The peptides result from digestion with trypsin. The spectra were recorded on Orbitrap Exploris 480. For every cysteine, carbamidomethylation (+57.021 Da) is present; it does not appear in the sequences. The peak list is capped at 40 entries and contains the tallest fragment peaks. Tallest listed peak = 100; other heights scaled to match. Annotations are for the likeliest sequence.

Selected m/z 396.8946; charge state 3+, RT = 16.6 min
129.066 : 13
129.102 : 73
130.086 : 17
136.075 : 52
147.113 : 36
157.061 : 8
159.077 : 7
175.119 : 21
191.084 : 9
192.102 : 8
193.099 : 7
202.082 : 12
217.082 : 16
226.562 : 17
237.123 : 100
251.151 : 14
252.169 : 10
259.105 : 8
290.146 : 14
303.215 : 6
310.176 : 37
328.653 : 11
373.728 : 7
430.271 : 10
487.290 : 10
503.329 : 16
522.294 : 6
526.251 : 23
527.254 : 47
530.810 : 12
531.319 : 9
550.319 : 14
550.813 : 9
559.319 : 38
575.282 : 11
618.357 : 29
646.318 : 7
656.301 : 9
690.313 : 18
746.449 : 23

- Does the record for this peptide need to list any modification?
  Modifications to report: none.

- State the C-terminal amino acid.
  Arginine, written R.

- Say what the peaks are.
  175.119 -> y1 +R, 303.215 -> y2 +K, 503.329 -> y4 +SL, 252.169 -> y4^2, 618.357 -> y5 +D, 746.449 -> y6 +K, 373.728 -> y6^2, 430.271 -> y7^2 +L, 487.290 -> y8^2 +N, 530.810 -> y9^2 +S, 559.319 -> y10^2 +G, 129.066 -> b2 +AG, 522.294 -> y9-17^2, 550.319 -> y10-18^2, 550.813 -> y10-17^2, 259.105 -> int GSN

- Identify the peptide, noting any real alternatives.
  AGSNLKDSLKR (prob. 99%)

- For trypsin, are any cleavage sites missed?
  The sequence shows 2: after K6 and K10.